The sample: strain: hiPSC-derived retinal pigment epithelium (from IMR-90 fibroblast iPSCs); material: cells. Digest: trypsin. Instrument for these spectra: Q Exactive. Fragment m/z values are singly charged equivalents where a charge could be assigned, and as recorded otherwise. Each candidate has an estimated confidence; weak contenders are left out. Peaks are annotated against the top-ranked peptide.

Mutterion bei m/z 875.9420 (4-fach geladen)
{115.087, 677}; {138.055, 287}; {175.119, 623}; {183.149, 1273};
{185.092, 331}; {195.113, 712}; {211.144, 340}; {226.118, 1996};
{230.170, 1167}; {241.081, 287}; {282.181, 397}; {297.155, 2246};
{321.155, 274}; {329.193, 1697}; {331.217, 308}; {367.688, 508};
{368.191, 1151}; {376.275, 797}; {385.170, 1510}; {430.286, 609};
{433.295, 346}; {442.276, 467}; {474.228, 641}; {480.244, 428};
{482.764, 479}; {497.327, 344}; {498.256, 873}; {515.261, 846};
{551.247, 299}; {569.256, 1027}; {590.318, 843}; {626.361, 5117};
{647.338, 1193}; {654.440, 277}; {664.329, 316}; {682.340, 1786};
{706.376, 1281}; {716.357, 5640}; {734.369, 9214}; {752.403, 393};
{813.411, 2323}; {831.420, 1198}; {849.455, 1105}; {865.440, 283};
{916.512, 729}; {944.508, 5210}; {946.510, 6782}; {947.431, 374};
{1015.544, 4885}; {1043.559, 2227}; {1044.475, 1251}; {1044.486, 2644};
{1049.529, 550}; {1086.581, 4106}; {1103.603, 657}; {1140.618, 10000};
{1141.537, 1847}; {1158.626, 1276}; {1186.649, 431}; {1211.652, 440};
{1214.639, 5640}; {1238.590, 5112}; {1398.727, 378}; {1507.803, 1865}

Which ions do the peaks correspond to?
- y1 +R, 175.12
- y3 +PG, 329.19
- y4 +L, 442.28
- y6 +PS, 626.36
- y9 +PGS(+79.97), 947.43
- y10 +P, 1044.49
- y11 +P, 1141.54
- y12 +P, 1238.59
- b1 +(+229.16)-T, 331.22
- b2 +V, 430.29
- b3 +C(+57.02), 590.32
- b4 +G, 647.34
- b5 +S, 734.37
- b6 +P, 831.42
- b7 +L, 944.51
- b8 +A, 1015.54
- b9 +A, 1086.58
- b10 +Q, 1214.64
- b12 +PS, 1398.73
- y8-H3PO4, 752.40
- y9-H3PO4, 849.46
- y10-H3PO4, 946.51
- y11-H3PO4, 1043.56
- y12-H3PO4, 1140.62
- y13-H3PO4, 1211.65
- y16-H3PO4, 1507.80
- b5-H2O, 716.36
- b6-H2O, 813.41
- a5, 706.38
- a7, 916.51
- a10, 1186.65
- PL-CO internal, 183.15
- SP internal, 185.09
- PP internal, 195.11
- PL internal, 211.14
- QP internal, 226.12
- PLA internal, 282.18
- AQP internal, 297.16
- AAQP internal, 368.19
- PSAE internal, 385.17
- PSAEL internal, 498.26
- PSPSAE internal, 569.26
- whole tag, 230.17

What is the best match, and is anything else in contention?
{"(+229.16)-TVC(+57.02)GSPLAAQPSPSAELPQAAPPPPGS(+79.97)PSLPGR": "confident"}